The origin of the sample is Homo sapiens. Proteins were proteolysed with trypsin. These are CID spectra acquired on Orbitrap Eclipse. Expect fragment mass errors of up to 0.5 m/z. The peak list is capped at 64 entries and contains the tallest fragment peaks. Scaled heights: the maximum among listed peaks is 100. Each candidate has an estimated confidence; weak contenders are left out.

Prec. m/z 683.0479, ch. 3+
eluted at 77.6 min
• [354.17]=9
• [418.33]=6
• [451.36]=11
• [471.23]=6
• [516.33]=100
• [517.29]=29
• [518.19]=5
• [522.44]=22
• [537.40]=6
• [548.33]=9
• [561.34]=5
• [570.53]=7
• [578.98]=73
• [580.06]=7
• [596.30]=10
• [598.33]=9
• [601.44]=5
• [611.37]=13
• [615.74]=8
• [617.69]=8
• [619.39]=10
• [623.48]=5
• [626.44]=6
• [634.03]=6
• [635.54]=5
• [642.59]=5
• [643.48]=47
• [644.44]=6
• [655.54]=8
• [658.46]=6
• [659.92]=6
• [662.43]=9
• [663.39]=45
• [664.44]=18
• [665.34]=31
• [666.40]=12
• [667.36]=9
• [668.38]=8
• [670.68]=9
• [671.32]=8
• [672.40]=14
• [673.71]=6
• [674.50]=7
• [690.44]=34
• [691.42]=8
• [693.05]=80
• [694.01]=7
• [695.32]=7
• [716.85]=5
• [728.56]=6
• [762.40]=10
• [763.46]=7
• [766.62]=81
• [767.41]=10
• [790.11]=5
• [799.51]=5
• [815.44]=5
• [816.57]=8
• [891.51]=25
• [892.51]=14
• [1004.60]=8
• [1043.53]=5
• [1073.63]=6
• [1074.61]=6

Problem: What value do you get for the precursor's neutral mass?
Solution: It is 2046.122 Da, since (m/z − 1.00728) × 3 gives that value.

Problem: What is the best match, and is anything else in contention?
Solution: [TMTpro]-INSAPQQIEVFPPFR
Match probability: 99%

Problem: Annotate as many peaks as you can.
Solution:
418.33,b1
516.33,y4
517.29,y4 isotope
522.44,b7++
578.98,b8++
601.44,b3-H2O
619.39,b3
643.48,b9++
662.43,a4
663.39,y5
664.44,y5 isotope
672.40,b4-H2O
690.44,b4
691.42,b4 isotope
693.05,b10++
762.40,y6
766.62,b11++
891.51,y7
892.51,y7 isotope
1004.60,y8
1043.53,b7

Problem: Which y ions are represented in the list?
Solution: y4, y5, y6, y7 and y8.

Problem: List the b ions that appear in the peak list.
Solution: b1, b3, b4, b7, b8, b9, b10 and b11.

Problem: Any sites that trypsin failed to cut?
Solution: None present.

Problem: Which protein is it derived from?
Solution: Nuclear pore membrane glycoprotein 210 (NUP210, Q8TEM1), residues 1068 to 1082.